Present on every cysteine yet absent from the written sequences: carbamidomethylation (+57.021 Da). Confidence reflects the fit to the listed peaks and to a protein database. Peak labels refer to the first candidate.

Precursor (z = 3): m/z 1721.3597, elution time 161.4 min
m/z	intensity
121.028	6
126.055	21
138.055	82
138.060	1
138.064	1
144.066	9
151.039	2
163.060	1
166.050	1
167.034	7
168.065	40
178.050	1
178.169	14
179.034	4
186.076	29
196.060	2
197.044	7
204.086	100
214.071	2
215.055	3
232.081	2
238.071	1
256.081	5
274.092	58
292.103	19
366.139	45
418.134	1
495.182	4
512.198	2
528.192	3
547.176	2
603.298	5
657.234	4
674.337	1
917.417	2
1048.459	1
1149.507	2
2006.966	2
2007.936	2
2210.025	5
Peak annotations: -
ID: not identified

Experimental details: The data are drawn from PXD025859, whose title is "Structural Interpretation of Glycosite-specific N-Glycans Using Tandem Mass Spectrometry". Recorded for this sample: organism: Mus musculus; material: brain; treatment: untreated; extract: C18 desalting, MAX then HILIC glycopeptide enrichment. The enzyme used for digestion was trypsin. Note that the data were acquired on Orbitrap Fusion Lumos with HCD fragmentation.